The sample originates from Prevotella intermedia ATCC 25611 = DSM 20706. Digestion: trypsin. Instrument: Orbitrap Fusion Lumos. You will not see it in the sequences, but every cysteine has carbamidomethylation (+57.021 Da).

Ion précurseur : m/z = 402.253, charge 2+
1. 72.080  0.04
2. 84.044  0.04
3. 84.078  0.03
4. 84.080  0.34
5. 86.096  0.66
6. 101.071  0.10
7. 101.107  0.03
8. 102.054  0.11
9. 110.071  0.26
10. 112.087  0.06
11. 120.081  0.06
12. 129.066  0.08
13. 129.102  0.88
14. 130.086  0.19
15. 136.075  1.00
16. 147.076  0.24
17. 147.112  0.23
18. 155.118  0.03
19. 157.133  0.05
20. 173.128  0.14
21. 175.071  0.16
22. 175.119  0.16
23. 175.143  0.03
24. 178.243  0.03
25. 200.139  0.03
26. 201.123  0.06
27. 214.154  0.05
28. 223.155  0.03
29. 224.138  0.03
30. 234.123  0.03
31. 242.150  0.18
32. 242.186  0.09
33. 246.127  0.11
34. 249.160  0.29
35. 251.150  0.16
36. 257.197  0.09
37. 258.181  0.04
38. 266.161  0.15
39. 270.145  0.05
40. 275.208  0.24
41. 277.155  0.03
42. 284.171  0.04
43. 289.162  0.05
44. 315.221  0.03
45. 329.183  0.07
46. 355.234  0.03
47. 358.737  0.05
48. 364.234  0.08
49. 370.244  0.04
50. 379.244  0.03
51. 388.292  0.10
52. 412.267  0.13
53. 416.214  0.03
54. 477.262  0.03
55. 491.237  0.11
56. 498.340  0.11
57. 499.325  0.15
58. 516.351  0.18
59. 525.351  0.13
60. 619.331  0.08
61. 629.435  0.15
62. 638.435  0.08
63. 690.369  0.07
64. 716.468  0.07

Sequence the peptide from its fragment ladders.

Precursor m/z = 402.253, charge = 2+, neutral mass = 802.491 Da.

From the C-terminus, the y series, with water plus one proton (19.018) as its origin:
y1 147.112: +128.094 = K
y2 275.208: +128.096 = K
y3 388.292: +113.084 = L/I
y4 516.351: +128.059 = Q
y5 629.435: +113.084 = L/I
y6 716.468: +87.033 = S
Last y ion to MH+: 87.03 = S

The b series is read from the N-terminus and starts from a proton (1.007):
b2 175.071: +174.064 = perhaps S + S
b4 416.214: +241.143 = perhaps L/I + Q (order unknown)
(MH+ - H2O) less the final b ion: 369.27 = an unread stretch

Calculated mass 802.491 Da; matched peptide SSIQIKK. Note that the steps do not separate L from I.

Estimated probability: 0.99
Fragment matches: 84.044 imm. Q-NH3 | 84.080 imm. K-NH3 | 86.096 imm. L/I | 101.071 imm. Q | 101.107 imm. K | 129.102 y1-H2O | 130.086 y1-NH3 | 147.076 a2 | 147.112 y1 | 175.071 b2 | 257.197 y2-H2O | 258.181 y2-NH3 | 270.145 b3-H2O | 275.208 y2 | 315.221 y5 2+ | 329.183 SIQ internal | 355.234 IQI internal | 358.737 y6 2+ | 370.244 QIK internal | 388.292 y3 | 416.214 b4 | 498.340 y4-H2O | 499.325 y4-NH3 | 516.351 y4 | 629.435 y5 | 716.468 y6